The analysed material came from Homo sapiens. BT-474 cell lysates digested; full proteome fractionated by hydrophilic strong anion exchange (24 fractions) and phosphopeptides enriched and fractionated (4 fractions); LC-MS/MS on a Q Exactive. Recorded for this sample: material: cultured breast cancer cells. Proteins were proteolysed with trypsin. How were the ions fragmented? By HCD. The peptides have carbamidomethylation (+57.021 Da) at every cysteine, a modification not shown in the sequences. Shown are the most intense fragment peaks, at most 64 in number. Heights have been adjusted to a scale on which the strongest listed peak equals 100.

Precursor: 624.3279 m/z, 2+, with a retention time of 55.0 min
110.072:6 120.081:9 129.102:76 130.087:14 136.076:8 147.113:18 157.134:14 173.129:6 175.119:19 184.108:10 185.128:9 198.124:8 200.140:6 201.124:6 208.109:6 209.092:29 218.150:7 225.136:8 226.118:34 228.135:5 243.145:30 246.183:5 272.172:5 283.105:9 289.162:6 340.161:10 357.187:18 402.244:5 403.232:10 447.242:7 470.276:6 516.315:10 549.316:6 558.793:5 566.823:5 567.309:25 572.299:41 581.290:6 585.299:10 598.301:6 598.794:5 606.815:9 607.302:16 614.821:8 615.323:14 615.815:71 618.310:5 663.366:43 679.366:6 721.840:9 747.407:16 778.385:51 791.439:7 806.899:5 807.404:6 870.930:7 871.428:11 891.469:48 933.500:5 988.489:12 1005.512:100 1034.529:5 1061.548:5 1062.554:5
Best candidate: NKNIDNFLNR [0.99]
Calculated monoisotopic mass: 1246.6418 Da; Protein: Rho-associated protein kinase 2 (ROCK2, O75116); Position in protein: 65-74; Organism: Homo sapiens; Precursor neutral mass: 1246.641 Da; Residues whose order the peaks leave open: none
Assignments: 175.119: y1 | 289.162: y2 | 402.244: y3 | 549.316: y4 | 663.366: y5 | 778.385: y6 | 891.469: y7 | 1005.512: y8 | 567.309: y9++ | 243.145: b2 | 357.187: b3 | 470.276: b4 | 585.299: b5 | 988.489: y8-NH3 | 558.793: y9-NH3++ | 225.136: b2-H2O | 226.118: b2-NH3 | 340.161: b3-NH3 | 615.323: precursor-H2O++ | 615.815: precursor-NH3++ | 200.140: internal NI-CO | 228.135: internal NI | 120.081: immonium F